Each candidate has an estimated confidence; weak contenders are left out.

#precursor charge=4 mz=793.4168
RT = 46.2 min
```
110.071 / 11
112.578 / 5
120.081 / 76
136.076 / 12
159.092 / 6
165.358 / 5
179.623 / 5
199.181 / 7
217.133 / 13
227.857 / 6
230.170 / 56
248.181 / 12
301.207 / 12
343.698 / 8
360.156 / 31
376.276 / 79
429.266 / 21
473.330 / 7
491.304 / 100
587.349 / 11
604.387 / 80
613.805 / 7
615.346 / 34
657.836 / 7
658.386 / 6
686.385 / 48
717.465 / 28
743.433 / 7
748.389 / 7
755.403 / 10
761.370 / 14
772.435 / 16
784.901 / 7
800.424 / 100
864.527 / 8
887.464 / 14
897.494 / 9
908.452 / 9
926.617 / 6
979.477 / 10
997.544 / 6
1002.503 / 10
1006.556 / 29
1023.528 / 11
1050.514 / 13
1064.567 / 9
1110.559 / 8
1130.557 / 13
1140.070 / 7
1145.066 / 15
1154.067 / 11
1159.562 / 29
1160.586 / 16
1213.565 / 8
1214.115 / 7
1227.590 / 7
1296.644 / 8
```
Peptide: (tmt)-AQWANPFDPSK(tmt)TEDSSSFLIDK(tmt)
Estimated probability: 0.90
PTMs: a TMT 6/10/11-plex tag on the N-terminus, a TMT 6/10/11-plex tag on K11 and a TMT 6/10/11-plex tag on K22
Molecular formula: C135[13C]12H223N30[15N]3O44
Organism: Homo sapiens
Order not fixed by the main ion series: F7-D8, P9-D14
Peak identities:
376.276,y1
491.304,y2
604.387,y3
717.465,y4
864.527,y5
1006.556,y14(2+)
301.207,b1
429.266,b2
615.346,b3
686.385,b4
800.424,b5
897.494,b6
1159.562,b8
1023.528,b14(2+)
1110.559,b16(2+)
1154.067,b17(2+)
1227.590,b18(2+)
997.544,y14-18(2+)
1145.066,b17-18(2+)
587.349,a3
658.386,a4
772.435,a5
360.156,internal-PFD
887.464,internal-PSK(tmt)TED
120.081,immonium F
159.092,immonium W
230.170,intact tag

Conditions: Source species: Homo sapiens. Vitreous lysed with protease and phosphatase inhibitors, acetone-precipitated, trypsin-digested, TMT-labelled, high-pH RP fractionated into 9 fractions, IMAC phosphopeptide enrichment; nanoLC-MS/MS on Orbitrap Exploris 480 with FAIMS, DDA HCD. Sample conditions: material: vitreous humor. For digestion, trypsin was used. Tandem mass spectra were obtained on Orbitrap Exploris 480 by means of HCD fragmentation.